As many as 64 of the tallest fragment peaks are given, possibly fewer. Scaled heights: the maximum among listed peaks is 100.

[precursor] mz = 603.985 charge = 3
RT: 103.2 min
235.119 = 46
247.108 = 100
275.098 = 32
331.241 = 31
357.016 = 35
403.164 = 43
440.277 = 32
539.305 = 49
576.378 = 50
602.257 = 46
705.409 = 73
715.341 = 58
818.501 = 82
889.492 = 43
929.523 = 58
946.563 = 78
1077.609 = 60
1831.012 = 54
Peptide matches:
1) QYQEALMQLESTLKK [90%]
Elemental formula: C79H132N20O26S
Calculated mass: 1808.9342 Da
Share of listed intensity explained: 65%
Backbone bonds with an ion: 5 of 14
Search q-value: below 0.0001
Protein match: Cytochrome P450 20A1 (Cyp20a1, Q8BKE6)
Measured neutral mass: 1808.933 Da
Order not fixed by the main ion series: Q1-L6, S11-K15
What each peak is:
y5 576.378
y6 705.409
y7 818.501
y8 946.563
y9 1077.609
y9++ 539.305
y8-NH3 929.523
b2-NH3 275.098
b3-NH3 403.164
b5-H2O 602.257
b6-H2O 715.341

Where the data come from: Sample species: Mus musculus. The digest was prepared with trypsin. Instrument: Orbitrap Exploris 480 (fragmentation by HCD).